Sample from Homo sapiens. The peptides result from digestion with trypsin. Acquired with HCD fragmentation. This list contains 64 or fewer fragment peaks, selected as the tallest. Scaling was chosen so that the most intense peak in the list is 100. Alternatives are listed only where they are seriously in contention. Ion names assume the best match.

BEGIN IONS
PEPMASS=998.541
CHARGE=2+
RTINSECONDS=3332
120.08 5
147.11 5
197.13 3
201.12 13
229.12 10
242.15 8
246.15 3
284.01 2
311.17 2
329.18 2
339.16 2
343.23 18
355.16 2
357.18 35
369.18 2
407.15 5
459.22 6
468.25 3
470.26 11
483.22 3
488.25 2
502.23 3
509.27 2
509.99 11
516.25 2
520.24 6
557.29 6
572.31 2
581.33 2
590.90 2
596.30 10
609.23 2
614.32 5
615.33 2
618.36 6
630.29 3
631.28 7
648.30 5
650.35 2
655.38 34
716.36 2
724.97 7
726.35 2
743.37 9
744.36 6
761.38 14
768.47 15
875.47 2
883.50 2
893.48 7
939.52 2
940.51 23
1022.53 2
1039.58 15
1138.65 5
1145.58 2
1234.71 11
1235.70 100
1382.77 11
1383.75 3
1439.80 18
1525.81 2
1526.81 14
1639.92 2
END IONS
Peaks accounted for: 147.11 y1+ +K; 343.23 y3+ +PV; 655.38 y6+ +PSQ; 768.47 y7+ +L; 883.50 y8+ +N(+0.98); 940.51 y9+ +G; 1039.58 y10+ +V; 1138.65 y11+ +V; 1235.70 y12+ +P; 618.36 y12++; 1382.77 y13+ +F; 1439.80 y14+ +G; 1526.81 y15+ +S; 1639.92 y16+ +L; 229.12 b2+ +DL; 357.18 b3+ +Q; 470.26 b4+ +L; 557.29 b5+ +S; 614.32 b6+ +G; 761.38 b7+ +F; 339.16 b3-H2O+; 596.30 b6-H2O+; 743.37 b7-H2O+; 744.36 b7-NH3+; 201.12 a2+; 329.18 a3+; 197.13 int. PV; 242.15 int. LQ; 509.27 int. PSQPV; 581.33 int. PVVGN(+0.98)L; 120.08 immonium F
Sequence: DLQLSGFPVVGN(+0.98)LPSQPVK [almost certain]
PTMs: deamidation on N12; Protein: Vasculin (GPBP1, Q86WP2); Precursor neutral mass: 1995.067 Da; Order not fixed by the main ion series: D1-L2, P14-Q16, P17-V18